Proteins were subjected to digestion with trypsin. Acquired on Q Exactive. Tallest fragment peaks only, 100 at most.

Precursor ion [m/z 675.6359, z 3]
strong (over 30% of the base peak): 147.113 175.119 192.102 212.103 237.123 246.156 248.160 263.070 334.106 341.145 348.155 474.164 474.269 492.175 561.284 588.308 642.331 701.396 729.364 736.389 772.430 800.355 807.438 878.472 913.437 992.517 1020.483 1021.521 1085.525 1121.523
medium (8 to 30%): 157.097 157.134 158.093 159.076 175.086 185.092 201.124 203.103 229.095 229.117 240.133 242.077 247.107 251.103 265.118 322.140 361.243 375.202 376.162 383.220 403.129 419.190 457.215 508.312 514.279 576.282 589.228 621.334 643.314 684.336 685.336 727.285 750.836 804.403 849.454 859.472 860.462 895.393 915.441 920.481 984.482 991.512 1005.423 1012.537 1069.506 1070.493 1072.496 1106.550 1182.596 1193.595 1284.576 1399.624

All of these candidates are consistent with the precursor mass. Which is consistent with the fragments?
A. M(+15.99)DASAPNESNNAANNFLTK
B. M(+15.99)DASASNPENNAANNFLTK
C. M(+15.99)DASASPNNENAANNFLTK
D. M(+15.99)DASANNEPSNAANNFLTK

Candidate A.

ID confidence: 99%
Labelled peaks:
147.113,y1
248.160,y2
263.070,b2
334.106,b3
341.145,internal-PNE
361.243,y3
375.202,internal-NFL
376.162,internal-NNF
403.129,b4-18
474.164,b5-18
492.175,b5
508.312,y4
589.228,b6
736.389,y6
807.438,y7
860.462,y8-18
878.472,y8
992.517,y9
1106.550,y10
1193.595,y11